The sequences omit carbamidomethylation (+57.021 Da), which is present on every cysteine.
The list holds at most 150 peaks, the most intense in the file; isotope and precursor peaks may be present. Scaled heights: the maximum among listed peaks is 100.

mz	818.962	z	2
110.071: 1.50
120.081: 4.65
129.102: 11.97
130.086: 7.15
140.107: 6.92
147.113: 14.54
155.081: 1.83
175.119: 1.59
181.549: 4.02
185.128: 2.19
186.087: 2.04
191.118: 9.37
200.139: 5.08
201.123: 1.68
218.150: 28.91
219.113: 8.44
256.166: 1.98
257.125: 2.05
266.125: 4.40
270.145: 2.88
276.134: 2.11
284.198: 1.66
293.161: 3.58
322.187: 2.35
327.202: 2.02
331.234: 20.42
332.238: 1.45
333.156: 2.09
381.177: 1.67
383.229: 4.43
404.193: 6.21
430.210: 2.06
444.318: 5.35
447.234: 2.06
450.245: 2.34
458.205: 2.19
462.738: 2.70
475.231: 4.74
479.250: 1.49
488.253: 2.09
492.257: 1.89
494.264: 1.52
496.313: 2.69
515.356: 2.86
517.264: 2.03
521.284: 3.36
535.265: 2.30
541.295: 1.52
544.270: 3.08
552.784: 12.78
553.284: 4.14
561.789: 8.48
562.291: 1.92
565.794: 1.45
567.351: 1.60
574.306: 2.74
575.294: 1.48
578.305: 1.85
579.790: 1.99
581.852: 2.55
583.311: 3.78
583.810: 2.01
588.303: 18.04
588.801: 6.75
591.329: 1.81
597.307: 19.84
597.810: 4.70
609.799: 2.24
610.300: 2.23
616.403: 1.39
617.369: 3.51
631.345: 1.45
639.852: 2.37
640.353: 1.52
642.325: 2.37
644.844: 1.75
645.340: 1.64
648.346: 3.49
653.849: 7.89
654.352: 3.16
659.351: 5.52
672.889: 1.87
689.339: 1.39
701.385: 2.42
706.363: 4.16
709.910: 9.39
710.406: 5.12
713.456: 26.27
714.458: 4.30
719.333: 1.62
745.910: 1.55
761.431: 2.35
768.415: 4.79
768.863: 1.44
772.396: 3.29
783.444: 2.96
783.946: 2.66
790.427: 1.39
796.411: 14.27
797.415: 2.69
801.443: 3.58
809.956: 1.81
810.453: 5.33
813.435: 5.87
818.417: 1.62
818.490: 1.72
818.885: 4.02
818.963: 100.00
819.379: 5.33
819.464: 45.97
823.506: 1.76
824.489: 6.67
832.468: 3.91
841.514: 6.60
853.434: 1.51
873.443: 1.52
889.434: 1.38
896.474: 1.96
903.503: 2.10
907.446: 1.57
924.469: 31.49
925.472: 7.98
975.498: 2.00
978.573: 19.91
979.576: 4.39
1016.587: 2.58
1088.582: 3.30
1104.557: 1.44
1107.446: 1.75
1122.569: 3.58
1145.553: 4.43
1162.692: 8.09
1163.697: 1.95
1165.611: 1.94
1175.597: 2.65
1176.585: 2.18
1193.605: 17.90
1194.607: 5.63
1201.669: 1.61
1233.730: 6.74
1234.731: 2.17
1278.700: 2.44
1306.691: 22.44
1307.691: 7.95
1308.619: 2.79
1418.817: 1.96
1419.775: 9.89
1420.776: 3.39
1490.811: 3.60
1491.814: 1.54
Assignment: AFGQAK[Propionyl]HQPTAIIAK, probability 90%
PTMs: propionylation on K6
Explained intensity: 84%
Backbone bonds with an ion: 14 of 14
Source protein: Transketolase (TKT, P29401)
Residues: 227-241
Peak identities: 818.963 (prec(2+)); 819.464 (prec(2+) 13C); 924.469 (b(8)); 218.150 (y(2)); 713.456 (y(7)); 1306.691 (b(12)); 331.234 (y(3)); 978.573 (y(9)); 597.307 (b(11)(2+)); 588.303 (b(11)-H2O(2+)); 1193.605 (b(11)); 147.113 (y(1)); 796.411 (b(7)); 552.784 (b(10)-H2O(2+)); 129.102 (y(1)-H2O); 1419.775 (b(13)); 709.910 (y(13)(2+)); 191.118 (a(2)); 561.789 (b(10)(2+)); 219.113 (b(2)); 1162.692 (y(10)); 925.472 (b(8) 13C); 1307.691 (b(12) 13C); 653.849 (b(12)(2+)); 130.086 (y(1)-NH3); 588.801 (b(11)-H2O(2+) 13C); 1233.730 (y(11)); 824.489 (y(8)-NH3); 841.514 (y(8)); 404.193 (b(4)); 1194.607 (b(11) 13C); 659.351 (b(6)); 444.318 (y(4)); 810.453 (prec-NH3(2+)); 710.406 (y(13)(2+) 13C); 200.139 (y(2)-H2O); 768.415 (a(7)); 475.231 (b(5)); 597.810 (b(11)(2+) 13C); 120.081 (imm(F)); 383.229 (int PTAI); 266.125 (int HQ); 979.576 (y(9) 13C); 714.458 (y(7) 13C); 553.284 (b(10)-H2O(2+) 13C); 1490.811 (b(14)); 1122.569 (b(10)); 617.369 (y(11)(2+)); 1420.776 (b(13) 13C); 521.284 (int QAK[Propionyl]H); 654.352 (b(12)(2+) 13C); 783.444 (y(14)(2+)); 270.145 (int PTA); 515.356 (y(5)); 462.738 (b(8)(2+)); 496.313 (int PTAII); 797.415 (b(7) 13C); 783.946 (y(14)(2+) 13C); 1175.597 (b(11)-H2O); 581.852 (y(10)(2+)); 1278.700 (a(12)); 701.385 (b(13)-H2O(2+)); 642.325 (b(6)-NH3); 322.187 (int K[Propionyl]H); 450.245 (int K[Propionyl]HQ); 458.205 (b(5)-NH3); 185.128 (int AI); 1176.585 (b(11)-NH3); 1234.731 (y(11) 13C); 276.134 (b(3)); 333.156 (int FGQ); 447.234 (a(5)); 257.125 (int GQA); 186.087 (int GQ); 256.166 (int AK[Propionyl]); 896.474 (a(8)); 1418.817 (y(13)); 1163.697 (y(10) 13C); 1165.611 (a(11)); 562.291 (b(10)(2+) 13C); 672.889 (y(12)-NH3(2+)); 809.956 (prec-H2O(2+)); 823.506 (y(8)-H2O); 644.844 (b(12)-H2O(2+)); 201.123 (y(2)-NH3); 645.340 (b(12)-H2O(2+) 13C); 567.351 (int PTAIIA); 907.446 (b(8)-NH3); 745.910 (b(14)(2+)); 1491.814 (b(14) 13C); 110.071 (imm(H)); 332.238 (y(3) 13C); 1104.557 (b(10)-H2O); 616.403 (y(6))

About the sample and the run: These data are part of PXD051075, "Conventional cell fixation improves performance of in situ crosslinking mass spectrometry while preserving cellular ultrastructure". Organisms in this study: Escherichia coli and Homo sapiens. The sample was digested using trypsin. Instrument: Orbitrap Eclipse, HCD.